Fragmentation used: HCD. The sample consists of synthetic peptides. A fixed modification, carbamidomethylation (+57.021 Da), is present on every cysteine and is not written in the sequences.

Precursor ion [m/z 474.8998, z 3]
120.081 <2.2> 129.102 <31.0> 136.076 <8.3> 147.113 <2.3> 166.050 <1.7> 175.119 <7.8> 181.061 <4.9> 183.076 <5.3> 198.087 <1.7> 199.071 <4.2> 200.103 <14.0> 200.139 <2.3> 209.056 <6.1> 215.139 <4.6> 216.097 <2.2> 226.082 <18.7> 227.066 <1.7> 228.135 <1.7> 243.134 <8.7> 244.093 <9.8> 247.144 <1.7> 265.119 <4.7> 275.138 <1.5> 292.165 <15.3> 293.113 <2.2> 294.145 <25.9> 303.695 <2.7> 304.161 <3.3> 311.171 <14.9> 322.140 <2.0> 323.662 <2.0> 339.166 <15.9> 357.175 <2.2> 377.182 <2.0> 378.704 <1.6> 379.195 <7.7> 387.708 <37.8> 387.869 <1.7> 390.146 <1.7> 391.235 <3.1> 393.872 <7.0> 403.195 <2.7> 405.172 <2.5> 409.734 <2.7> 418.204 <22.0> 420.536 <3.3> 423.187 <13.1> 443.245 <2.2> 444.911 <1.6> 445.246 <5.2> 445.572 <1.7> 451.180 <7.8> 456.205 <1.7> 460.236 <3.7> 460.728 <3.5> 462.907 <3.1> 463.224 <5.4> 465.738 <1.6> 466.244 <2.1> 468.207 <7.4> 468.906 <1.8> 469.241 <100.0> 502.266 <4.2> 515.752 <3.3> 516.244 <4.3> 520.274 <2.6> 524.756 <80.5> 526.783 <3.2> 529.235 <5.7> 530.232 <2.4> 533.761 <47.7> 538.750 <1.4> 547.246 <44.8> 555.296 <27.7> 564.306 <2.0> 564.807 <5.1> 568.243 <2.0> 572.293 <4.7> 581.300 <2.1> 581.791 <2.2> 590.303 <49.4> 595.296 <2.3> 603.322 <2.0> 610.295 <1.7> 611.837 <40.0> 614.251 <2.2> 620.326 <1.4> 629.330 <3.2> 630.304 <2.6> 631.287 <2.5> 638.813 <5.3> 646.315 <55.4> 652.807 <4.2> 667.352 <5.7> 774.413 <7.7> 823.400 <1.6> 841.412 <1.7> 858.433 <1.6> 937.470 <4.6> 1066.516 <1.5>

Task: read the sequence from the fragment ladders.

Precursor m/z = 474.8998, charge = 3+, neutral mass = 1421.678 Da.

y ladder, starting at 19.018 for water plus a proton, read from the C-terminus:
y1 175.119: +156.101 = R
y2 304.161: +129.042 = E
y3 418.204: +114.043 = N
y4 547.246: +129.042 = E
y5 646.315: +99.069 = V
y6 774.413: +128.098 = K
y7 937.470: +163.057 = Y
y8 1066.516: +129.046 = E
Between the last y ion and the whole peptide (MH+): 356.17 = a gap of unknown composition

b-ion series, N-terminus onward, starting at 1.007 (a proton):
b2 244.093: +243.086 = a gap that fits D + Q, or E + N, or G + W (order open)
b3 357.175: +113.082 = L/I

So far the sequence reads {243.086}LEYKVENER, with masses in place of the unread parts. Mass does not tell L from I, so L stands for either.

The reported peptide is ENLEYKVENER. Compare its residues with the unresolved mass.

Gap 243.086 -> EN (243.086)
Calculated mass 1421.679 Da; observed 1421.678 Da.

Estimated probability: 0.99
Ion assignments:
  136.076 Y immonium
  175.119 y1
  200.139 int(NL-CO)
  215.139 int(LE-CO)
  216.097 a2
  226.082 b2-H2O
  227.066 b2-NH3
  228.135 int(NL)
  243.134 int(LE)
  244.093 b2
  265.119 y4-H2O++
  292.165 int(YK)
  293.113 int(EY)
  304.161 y2
  323.662 y5++
  339.166 b3-H2O
  357.175 b3
  378.704 y6-H2O++
  379.195 y6-NH3++
  387.708 y6++
  391.235 int(YKV)
  393.872 y9+++
  418.204 y3
  460.236 y7-H2O++
  460.728 y7-NH3++
  468.207 b4-H2O
  469.241 y7++
  520.274 int(EYKV)
  524.756 y8-H2O++
  529.235 y4-H2O
  533.761 y8++
  547.246 y4
  581.300 y9-H2O++
  581.791 y9-NH3++
  590.303 y9++
  638.813 y10-NH3++
  646.315 y5
  774.413 y6
  858.433 b7-H2O
  937.470 y7
  1066.516 y8